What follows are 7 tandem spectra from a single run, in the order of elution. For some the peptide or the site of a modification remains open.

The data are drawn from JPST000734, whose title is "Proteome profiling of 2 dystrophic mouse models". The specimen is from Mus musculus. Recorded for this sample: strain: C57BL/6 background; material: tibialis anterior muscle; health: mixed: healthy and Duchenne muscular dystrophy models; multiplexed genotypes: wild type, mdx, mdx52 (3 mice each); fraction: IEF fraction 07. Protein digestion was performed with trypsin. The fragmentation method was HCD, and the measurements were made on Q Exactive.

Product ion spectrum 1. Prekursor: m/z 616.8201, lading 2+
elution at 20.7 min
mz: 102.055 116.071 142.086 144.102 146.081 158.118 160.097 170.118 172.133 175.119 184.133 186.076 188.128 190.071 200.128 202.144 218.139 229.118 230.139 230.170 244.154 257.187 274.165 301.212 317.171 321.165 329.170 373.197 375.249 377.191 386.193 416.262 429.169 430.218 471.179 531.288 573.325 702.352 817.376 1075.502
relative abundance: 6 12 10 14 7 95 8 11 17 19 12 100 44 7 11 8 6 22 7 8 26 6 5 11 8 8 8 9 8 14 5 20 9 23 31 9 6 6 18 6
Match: (tmt)-EK(succ)DDIQR
Estimated confidence: 30%
Neutral mass: 1231.626 Da
Annotation: 102.055 = imm. E; 175.119 = y1; 230.170 = tag ion; 416.262 = y3; 531.288 = y4; 702.352 = b3; 817.376 = b4

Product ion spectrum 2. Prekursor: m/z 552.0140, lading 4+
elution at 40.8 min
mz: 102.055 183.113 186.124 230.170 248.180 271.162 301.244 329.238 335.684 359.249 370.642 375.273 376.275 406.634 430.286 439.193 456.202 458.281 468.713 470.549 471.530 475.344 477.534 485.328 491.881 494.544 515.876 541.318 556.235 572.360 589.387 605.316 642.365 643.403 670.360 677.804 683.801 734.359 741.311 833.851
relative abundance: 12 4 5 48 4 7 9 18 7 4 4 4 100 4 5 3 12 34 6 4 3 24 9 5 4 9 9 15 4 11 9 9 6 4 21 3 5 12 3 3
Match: (tmt)-VEM(ox)EVEVSEDDANVK(tmt) plus a calcium ion in place of two protons (+37.947 Da), site not determined
Estimated confidence: 90%
Neutral mass: 2204.027 Da
Annotation: 102.055 = imm. E; 230.170 = tag ion; 301.244 = a1; 329.238 = b1; 359.249 = y1-NH3; 376.275 = y1; 430.286 = a2; 456.202 = y6-NH3 2+; 458.281 = b2; 475.344 = y2; 541.318 = b3-CH4SO; 572.360 = y3-NH3; 589.387 = y3; 605.316 = b3; 643.403 = y4-NH3; 670.360 = b4-CH4SO; 677.804 = y10-H2O 2+; 734.359 = b4

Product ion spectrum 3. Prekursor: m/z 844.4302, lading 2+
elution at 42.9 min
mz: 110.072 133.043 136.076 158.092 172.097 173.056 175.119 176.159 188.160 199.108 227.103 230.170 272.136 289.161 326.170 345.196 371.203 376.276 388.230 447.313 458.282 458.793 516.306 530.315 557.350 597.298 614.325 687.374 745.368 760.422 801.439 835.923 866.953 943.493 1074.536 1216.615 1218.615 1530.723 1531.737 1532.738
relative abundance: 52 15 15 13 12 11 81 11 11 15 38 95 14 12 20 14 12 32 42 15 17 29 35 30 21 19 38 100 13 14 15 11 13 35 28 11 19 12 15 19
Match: (tmt)-VDGK(succ)DVMPEVNR
Estimated confidence: 40%
Neutral mass: 1686.846 Da
Annotation: 158.092 = y1-NH3; 175.119 = y1; 230.170 = tag ion; 272.136 = y2-NH3; 289.161 = y2; 326.170 = int PEV; 371.203 = y3-NH3; 388.230 = y3; 597.298 = y5-NH3; 614.325 = y5; 745.368 = y6; 835.923 = parent-NH3 2+; 943.493 = b6; 1074.536 = b7

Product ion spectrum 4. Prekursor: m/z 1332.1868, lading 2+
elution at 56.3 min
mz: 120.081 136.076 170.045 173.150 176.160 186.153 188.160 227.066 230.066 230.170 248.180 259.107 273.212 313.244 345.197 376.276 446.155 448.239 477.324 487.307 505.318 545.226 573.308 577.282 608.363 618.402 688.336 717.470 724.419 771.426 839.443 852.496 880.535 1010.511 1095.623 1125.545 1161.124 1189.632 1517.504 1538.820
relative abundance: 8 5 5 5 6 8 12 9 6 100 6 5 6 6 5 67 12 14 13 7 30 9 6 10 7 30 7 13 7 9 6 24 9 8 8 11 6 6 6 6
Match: (tmt)-WGPPK(succ)DDGGSEITNYVLEK(tmt)
Estimated confidence: 40%
Neutral mass: 2662.359 Da
Annotation: 136.076 = imm. Y; 230.170 = tag ion; 376.276 = y1; 487.307 = y2-H2O; 505.318 = y2; 618.402 = y3; 717.470 = y4; 880.535 = y5; 1010.511 = b6; 1095.623 = y7; 1125.545 = b7; 1538.820 = y12

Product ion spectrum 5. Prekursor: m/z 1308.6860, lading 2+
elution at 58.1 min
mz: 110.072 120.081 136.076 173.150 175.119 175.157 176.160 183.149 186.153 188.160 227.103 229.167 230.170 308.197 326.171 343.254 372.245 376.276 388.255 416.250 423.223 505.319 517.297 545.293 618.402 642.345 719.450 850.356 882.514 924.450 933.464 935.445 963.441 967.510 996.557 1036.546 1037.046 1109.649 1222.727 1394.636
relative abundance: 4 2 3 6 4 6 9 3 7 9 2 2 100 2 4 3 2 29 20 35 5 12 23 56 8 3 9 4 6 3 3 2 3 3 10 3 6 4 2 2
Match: (tmt)-WEPPLDD(-h2o)GGSEIINYTLEK(tmt)
Estimated confidence: 60%
Lower-ranked matches: (tmt)-WEPPLDDGGS(-h2o)EIINYTLEK(tmt), 15%; (tmt)-WEPPLDDGGSE(-h2o)IINYTLEK(tmt), 10%
Localization is not certain.
Neutral mass: 2615.357 Da
Annotation, taking the likeliest candidate: 136.076 = imm. Y; 227.103 = int EP; 230.170 = tag ion; 308.197 = int PPL; 326.171 = int PLD; 376.276 = y1; 388.255 = a1; 416.250 = b1; 423.223 = int PPLD; 505.319 = y2; 517.297 = a2; 545.293 = b2; 618.402 = y3; 642.345 = b3; 719.450 = y4; 882.514 = y5; 967.510 = b6; 996.557 = y6; 1036.546 = y17 2+; 1037.046 = y17 2+ 13C; 1109.649 = y7; 1222.727 = y8; 1394.636 = b11

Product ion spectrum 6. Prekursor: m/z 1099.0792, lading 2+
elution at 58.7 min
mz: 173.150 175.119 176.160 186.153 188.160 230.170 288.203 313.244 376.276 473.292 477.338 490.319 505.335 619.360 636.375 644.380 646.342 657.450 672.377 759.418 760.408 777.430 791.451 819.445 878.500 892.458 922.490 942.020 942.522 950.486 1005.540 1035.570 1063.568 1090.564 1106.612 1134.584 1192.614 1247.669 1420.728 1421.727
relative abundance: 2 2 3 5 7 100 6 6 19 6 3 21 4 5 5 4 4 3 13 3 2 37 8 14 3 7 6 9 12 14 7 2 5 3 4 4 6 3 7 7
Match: (tmt)-VDK(succ)FMIELDGTENK(tmt)
Estimated confidence: 90%
Modifications: a TMT 6/10/11-plex tag on the N-terminus, succinylation on K3 and a TMT 6/10/11-plex tag on K14
Molecular formula: C91[13C]8H159N19[15N]2O32S
Matched intensity: 79%
Neutral mass: 2196.144 Da
Annotation: 230.170 = tag ion; 376.276 = y1; 473.292 = y2-NH3; 490.319 = y2; 619.360 = y3; 644.380 = a3; 672.377 = b3; 759.418 = y5-H2O; 760.408 = y5-NH3; 777.430 = y5; 791.451 = a4; 819.445 = b4; 892.458 = y6; 922.490 = a5; 950.486 = b5; 1005.540 = y7; 1035.570 = a6; 1063.568 = b6; 1090.564 = parent-NH3 2+; 1134.584 = y8; 1192.614 = b7; 1247.669 = y9; 1420.728 = b9; 1421.727 = b9 13C

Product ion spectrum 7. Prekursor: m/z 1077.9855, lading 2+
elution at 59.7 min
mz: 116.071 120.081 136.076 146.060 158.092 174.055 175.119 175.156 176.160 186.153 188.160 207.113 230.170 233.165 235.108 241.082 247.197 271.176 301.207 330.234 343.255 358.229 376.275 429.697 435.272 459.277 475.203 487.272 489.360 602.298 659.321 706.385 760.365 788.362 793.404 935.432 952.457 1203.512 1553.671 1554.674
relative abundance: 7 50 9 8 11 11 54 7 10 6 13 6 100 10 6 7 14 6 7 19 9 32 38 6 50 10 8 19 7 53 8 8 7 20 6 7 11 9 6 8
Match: (tmt)-QEDGEFWM(diox)SFSDFLR
Estimated confidence: 45%
Lower-ranked matches: (tmt)-QEDGEFW(diox)MSFSDFLR, 40%
Localization is not certain.
Neutral mass: 2153.956 Da
Annotation, taking the likeliest candidate: 120.081 = imm. F; 158.092 = y1-NH3; 175.119 = y1; 207.113 = int SF-CO; 230.170 = tag ion; 235.108 = int SF; 271.176 = y2-NH3; 330.234 = a1; 358.229 = b1; 435.272 = y3; 459.277 = a2; 487.272 = b2; 602.298 = b3; 659.321 = b4; 760.365 = a5; 788.362 = b5; 935.432 = b6; 1203.512 = y9-NH3; 1553.671 = y12; 1554.674 = y12 13C